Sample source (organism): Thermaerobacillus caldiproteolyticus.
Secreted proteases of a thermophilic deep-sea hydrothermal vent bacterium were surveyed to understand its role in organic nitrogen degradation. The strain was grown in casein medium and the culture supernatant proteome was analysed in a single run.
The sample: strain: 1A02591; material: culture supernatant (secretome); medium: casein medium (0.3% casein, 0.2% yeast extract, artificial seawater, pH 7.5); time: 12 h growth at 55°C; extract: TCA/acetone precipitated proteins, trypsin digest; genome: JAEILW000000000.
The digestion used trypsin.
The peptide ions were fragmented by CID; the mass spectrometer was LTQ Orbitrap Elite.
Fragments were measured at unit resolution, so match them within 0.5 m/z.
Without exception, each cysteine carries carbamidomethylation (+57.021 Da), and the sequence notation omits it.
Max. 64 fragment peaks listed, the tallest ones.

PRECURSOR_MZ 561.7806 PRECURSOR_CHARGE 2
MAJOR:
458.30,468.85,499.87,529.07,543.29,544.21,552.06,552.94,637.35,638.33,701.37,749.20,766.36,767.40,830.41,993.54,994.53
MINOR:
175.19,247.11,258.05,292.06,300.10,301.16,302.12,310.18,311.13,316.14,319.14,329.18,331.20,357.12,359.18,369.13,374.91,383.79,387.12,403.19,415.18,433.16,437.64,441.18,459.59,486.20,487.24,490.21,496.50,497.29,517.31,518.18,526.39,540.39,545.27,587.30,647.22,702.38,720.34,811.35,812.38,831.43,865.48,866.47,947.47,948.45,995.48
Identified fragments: y1 (175.19) | y3 (403.19) | y4 (540.39) | y5 (637.35) | y6 (766.36) | y6²⁺ (383.79) | y7 (865.48) | y8²⁺ (468.85) | y9²⁺ (526.39) | b3 (258.05) | b4 (357.12) | b5 (486.20) | b7 (720.34) | b9 (948.45) | y6-NH3 (749.20) | y6-H2O²⁺ (374.91) | a4 (329.18) | a5 (458.30) | precursor-H2O²⁺ (552.94) | b5+i (487.24) | y5+i (638.33) | y6+i (767.40) | y7+i (866.47)
Peptide matches: {"ADAVEPHLDR": 0.99}
PTMs: none
Monoisotopic mass: 1121.5465 Da
Precursor mass error: +0.1 ppm
Matched intensity: 52%
Bond coverage: 8 of 9
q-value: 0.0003
Source protein: DUF1795 domain-containing protein (HNR31_001470, A0A7V9Z639)
Order not fixed by the main ion series: L8-D9